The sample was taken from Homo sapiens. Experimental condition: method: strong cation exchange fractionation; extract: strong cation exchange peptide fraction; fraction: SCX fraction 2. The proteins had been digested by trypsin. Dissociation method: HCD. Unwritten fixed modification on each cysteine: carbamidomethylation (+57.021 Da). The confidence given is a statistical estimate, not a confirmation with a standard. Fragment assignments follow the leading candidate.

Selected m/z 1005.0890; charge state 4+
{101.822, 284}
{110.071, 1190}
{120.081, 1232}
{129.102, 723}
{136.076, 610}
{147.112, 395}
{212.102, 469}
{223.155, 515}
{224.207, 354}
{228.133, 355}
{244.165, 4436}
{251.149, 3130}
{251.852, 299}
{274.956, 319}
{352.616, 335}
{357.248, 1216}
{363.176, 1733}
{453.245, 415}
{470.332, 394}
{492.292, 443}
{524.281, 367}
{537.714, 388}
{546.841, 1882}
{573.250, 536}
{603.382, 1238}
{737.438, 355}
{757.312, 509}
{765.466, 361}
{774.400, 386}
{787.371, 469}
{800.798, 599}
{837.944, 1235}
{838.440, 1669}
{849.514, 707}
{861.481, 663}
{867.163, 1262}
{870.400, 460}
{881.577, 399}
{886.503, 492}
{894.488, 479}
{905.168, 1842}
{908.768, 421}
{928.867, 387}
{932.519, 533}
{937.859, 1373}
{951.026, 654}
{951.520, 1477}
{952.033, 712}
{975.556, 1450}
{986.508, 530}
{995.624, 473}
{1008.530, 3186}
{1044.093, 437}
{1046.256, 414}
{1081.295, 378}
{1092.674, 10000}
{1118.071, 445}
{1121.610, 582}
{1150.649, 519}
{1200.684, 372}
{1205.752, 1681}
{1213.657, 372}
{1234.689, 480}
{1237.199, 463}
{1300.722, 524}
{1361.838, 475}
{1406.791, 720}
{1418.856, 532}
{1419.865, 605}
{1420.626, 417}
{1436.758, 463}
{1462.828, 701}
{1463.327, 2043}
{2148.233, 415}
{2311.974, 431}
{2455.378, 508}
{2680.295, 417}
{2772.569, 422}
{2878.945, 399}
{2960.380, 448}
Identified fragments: 147.112 y1 +K | 244.165 y2 +P | 357.248 y3 +L | 470.332 y4 +L | 881.577 y8 | 995.624 y9 +N | 1092.674 y10 +P | 546.841 y10 2+ | 1205.752 y11 +L | 603.382 y11 2+ | 1361.838 y13 +GV | 1418.856 y14 +G | 251.149 b2 +HL | 492.292 b4 +QL | 774.400 b13 2+ | 838.440 b14 2+ +K | 951.520 b16 2+ +LL | 1044.093 b18 2+ +GK | 1200.684 b21 2+ +VTI | 800.798 b21 3+ | 867.163 b23 3+ +AQ | 905.168 b25 3+ +GG | 1406.791 b26 2+ +V | 1463.327 b27 2+ +L | 1046.256 b29 3+ +PN | 129.102 y1-H2O | 765.466 y15-NH3 2+ | 223.155 a2 | 212.102 internal PN | 228.133 internal NI | 453.245 internal PNIQ | 524.281 internal PNIQA | 110.071 imm H | 1419.865 y14 isotope
Likeliest peptide: HLQLAIRNDEELN(deam)KLLGKVTIAQGGVLPNIQAVLLPK - 40%; alternatively HLQLAIRN(deam)DEELNKLLGKVTIAQGGVLPNIQAVLLPK - 40%; alternatively HLQLAIRNDEELNKLLGKVTIAQGGVLPNIQAVLLPK with an M+1 precursor - 15%
Precursor neutral mass: 4016.327 Da